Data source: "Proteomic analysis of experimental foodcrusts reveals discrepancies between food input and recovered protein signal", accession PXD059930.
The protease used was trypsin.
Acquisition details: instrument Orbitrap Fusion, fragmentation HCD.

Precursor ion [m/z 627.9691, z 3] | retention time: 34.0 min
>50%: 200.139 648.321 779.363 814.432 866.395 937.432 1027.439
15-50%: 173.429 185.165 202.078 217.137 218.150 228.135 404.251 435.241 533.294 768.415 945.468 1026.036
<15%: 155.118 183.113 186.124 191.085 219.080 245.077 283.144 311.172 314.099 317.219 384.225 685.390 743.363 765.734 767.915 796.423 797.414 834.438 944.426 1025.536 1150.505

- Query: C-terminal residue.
  K (lysine).

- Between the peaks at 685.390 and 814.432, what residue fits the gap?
  Observed 129.042, residue mass 129.043, matched to glutamate (E).

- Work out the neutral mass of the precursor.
  Neutral mass = 3 × (m/z − 1.00728) = 1880.885 Da.

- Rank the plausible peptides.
  VKNLTEEMASMDESVAK
Posterior probability: 99%

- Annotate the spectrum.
  y2 218.150; y3 317.219; y4 404.251; y5 533.294; y6 648.321; y7 779.363; y8 866.395; y9 937.432; b6 685.390; b7 814.432; b8 945.468; y2-H2O 200.139; b7-H2O 796.423; int(SM-CO) 191.085; int(SM) 219.080; int(NL) 228.135; int(DE) 245.077